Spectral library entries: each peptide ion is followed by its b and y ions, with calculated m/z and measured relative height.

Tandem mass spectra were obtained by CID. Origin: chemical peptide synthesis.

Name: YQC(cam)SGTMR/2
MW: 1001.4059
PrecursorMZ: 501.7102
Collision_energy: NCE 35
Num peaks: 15
175.119 1 y1
276.134 1 y5 2+
292.129 38 b2
306.159 2 y2
356.149 2 y6 2+
407.207 4 y3
420.179 7 y7 2+
452.160 12 b3
464.229 8 y4
539.192 2 b4
551.261 20 y5
596.213 4 b5
711.291 100 y6
828.302 2 b7
839.350 1 y7

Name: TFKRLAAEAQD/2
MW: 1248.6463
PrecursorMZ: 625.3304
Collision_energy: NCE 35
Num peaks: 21
249.123 8 b2
262.103 11 y2
333.140 10 y3
359.224 1 b6 2+
394.742 4 b7 2+
437.225 2 y8 2+
459.264 13 b8 2+
462.183 4 y4
494.782 18 b9 2+
501.272 19 y9 2+
533.220 24 y5
558.812 100 b10 2+
574.807 8 y10 2+
604.257 13 y6
646.404 9 b5
717.341 44 y7
788.478 35 b7
873.442 16 y8
917.520 59 b8
988.557 51 b9
1001.537 10 y9

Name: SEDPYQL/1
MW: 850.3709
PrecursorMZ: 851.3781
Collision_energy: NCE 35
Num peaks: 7
260.160 2 y2
423.224 2 y3
429.162 2 b4
520.277 53 y4
592.225 15 b5
635.304 30 y5
720.284 100 b6

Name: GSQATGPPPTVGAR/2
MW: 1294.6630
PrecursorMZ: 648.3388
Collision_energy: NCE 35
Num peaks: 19
273.119 2 b3
303.178 10 y3
344.156 6 b4
397.730 1 y8 2+
402.246 3 y4
445.204 16 b5
502.226 30 b6
503.294 5 y5
576.312 3 y12 2+
599.278 2 b7
600.346 2 y6
697.399 5 y7
794.452 100 y8
851.473 57 y9
894.432 1 b10
952.521 20 y10
993.500 11 b11
1023.558 6 y11
1121.559 2 b13

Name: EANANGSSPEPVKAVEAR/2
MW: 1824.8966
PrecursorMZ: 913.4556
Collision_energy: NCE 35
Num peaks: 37
315.130 2 b3
375.199 10 y3
386.167 2 b4
474.267 13 y4
500.210 3 b5
545.304 28 y5
557.231 2 b6
591.828 4 y11 2+
635.344 3 y12 2+
644.263 3 b7
663.854 6 y13 2+
673.399 19 y6
676.826 4 b14 2+
720.876 24 y14 2+
726.360 3 b15 2+
731.295 4 b8
756.394 19 y15 2+
772.468 1 y7
813.416 27 y16 2+
826.400 3 b17 2+
828.348 4 b9
848.934 17 y17 2+
869.520 65 y8
957.391 23 b10
998.563 5 y9
1095.616 100 y10
1153.512 5 b12
1182.648 37 y11
1269.680 15 y12
1281.607 2 b13
1326.701 23 y13
1352.644 4 b14
1440.744 12 y14
1451.713 9 b15
1511.781 2 y15
1580.755 16 b16
1651.792 5 b17

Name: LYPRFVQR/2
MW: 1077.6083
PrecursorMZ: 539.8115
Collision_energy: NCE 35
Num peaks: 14
175.119 34 y1
277.155 11 b2
303.178 7 y2
374.207 1 b3
402.246 100 y3
452.756 4 b7 2+
483.269 22 y7 2+
530.309 85 b4
549.314 30 y4
677.377 4 b5
705.415 2 y5
776.445 10 b6
802.468 11 y6
904.504 65 b7

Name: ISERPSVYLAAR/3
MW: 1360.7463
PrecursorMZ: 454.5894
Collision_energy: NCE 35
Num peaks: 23
175.119 2 y1
201.123 9 b2
215.642 6 y4 2+
246.156 8 y2
297.174 18 y5 2+
317.193 51 y3
335.680 1 b6 2+
346.708 1 y6 2+
385.214 26 b7 2+
430.277 42 y4
438.751 1 y8 2+
466.745 47 b8 2+
486.267 2 b4
516.801 5 y9 2+
523.287 37 b9 2+
558.806 4 b10 2+
581.322 57 y10 2+
593.341 27 y5
594.325 10 b11 2+
624.838 100 y11 2+
670.352 3 b6
769.420 25 b7
932.484 12 b8

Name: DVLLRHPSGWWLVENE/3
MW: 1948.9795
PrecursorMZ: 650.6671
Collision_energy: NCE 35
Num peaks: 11
262.103 4 y2
391.146 7 y3
490.214 3 y4
581.312 4 b10 2+
603.298 2 y5
674.352 5 b11 2+
730.893 34 b12 2+
780.428 100 b13 2+
844.949 58 b14 2+
868.449 2 y14 2+
901.970 25 b15 2+

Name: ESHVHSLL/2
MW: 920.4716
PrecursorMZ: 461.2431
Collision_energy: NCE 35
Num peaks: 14
132.102 1 y1
217.082 1 b2
245.186 7 y2
295.638 3 b5 2+
332.218 4 y3
339.154 7 b6 2+
353.206 29 y6 2+
395.696 100 b7 2+
469.277 5 y4
568.345 8 y5
590.268 11 b5
677.300 9 b6
705.404 4 y6
790.384 9 b7

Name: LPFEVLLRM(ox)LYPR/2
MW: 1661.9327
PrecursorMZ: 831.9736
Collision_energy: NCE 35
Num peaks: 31
272.172 44 y2
358.213 6 b3
426.231 1 y6 2+
435.235 44 y3
482.773 4 y7 2+
484.800 9 b8 2+
487.255 22 b4
539.315 8 y8 2+
548.319 38 y4
558.318 45 b9 2+
586.324 35 b5
588.850 100 y9 2+
614.860 16 b10 2+
653.371 12 y10 2+
695.354 69 y5
696.391 99 b11 2+
699.408 45 b6
726.905 13 y11 2+
744.918 5 b12 2+
775.432 38 y12 2+
812.492 18 b7
851.456 5 y6
964.540 5 y7
968.593 52 b8
1077.624 5 y8
1115.628 14 b9
1176.692 6 y9
1228.712 26 b10
1391.776 86 b11
1452.803 1 y11
1488.828 8 b12

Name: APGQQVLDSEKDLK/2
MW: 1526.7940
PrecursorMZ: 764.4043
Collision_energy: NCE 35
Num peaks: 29
260.197 36 y2
354.177 14 b4
375.224 18 y3
482.236 12 b5
503.319 19 y4
523.790 2 y9 2+
577.296 2 b11 2+
581.304 18 b6
587.819 5 y10 2+
632.361 8 y5
634.810 40 b12 2+
651.849 18 y11 2+
680.359 62 y12 2+
691.352 27 b13 2+
694.388 12 b7
719.393 89 y6
728.886 100 y13 2+
809.415 52 b8
834.420 44 y7
896.447 3 b9
947.504 71 y8
1025.490 18 b10
1046.573 49 y9
1153.585 16 b11
1174.631 25 y10
1268.612 81 b12
1302.690 3 y11
1359.711 14 y12
1381.696 21 b13

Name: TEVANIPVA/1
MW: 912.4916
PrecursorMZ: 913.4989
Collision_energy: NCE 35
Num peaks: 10
286.176 2 y3
330.166 1 b3
399.260 2 y4
401.203 1 b4
515.246 4 b5
584.340 2 y6
628.330 100 b6
683.409 3 y7
725.383 2 b7
824.451 14 b8